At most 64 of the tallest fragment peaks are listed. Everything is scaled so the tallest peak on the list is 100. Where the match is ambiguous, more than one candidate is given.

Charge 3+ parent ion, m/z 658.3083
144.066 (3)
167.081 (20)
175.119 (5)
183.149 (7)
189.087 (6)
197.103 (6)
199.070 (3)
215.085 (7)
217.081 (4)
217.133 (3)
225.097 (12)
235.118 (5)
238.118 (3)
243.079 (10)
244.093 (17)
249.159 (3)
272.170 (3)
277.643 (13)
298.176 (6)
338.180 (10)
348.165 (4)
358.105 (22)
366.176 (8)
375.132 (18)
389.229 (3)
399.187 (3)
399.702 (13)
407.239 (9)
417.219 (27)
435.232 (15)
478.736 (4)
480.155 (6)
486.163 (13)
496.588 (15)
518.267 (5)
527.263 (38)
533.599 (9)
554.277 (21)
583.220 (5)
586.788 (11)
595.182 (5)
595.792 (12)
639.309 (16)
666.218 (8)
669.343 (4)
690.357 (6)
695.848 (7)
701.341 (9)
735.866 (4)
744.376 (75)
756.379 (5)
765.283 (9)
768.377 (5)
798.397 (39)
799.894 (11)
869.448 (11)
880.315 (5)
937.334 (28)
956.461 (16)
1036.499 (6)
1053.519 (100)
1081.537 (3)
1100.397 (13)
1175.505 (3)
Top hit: [-17.0265]-QMDQPLSHPSAPFHGNAR
Estimated probability: 99%
Could also be: none close
Modifications: cyclisation to pyroglutamate on the N-terminus | Chemical formula: C85H125N27O26S | Monoisotopic mass: 1971.9010 Da | Precursor mass error: +1.1 ppm
Marked peaks:
y1 +R	175.119
y4 +GNA	417.219
y5 +H	554.277
y5++	277.643
y6 +F	701.341
y7 +P	798.397
y7++	399.702
y9 +SA	956.461
y9++	478.736
y10 +P	1053.519
y10++	527.263
y11++ +H	595.792
y12++ +S	639.309
y13++ +L	695.848
y14++ +P	744.376
b2 +[-17.0265]-QM	243.079
b3 +D	358.105
b4 +Q	486.163
b5 +P	583.220
b11	1175.505
y10-NH3	1036.499
y11-H2O++	586.788
y14-NH3++	735.866
y15-NH3++	799.894
a2	215.085
internal-SH-CO	197.103
internal-SH	225.097
internal-HP	235.118
internal-DQ	244.093
internal-PLS	298.176
internal-LSH	338.180
internal-MDQ	375.132
internal-PLSH	435.232

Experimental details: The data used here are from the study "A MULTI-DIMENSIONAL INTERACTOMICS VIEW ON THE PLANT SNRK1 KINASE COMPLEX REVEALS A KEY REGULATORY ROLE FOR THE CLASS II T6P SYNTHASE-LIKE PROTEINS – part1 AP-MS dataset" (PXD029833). The sample analysed here came from Arabidopsis thaliana. The protease here was trypsin.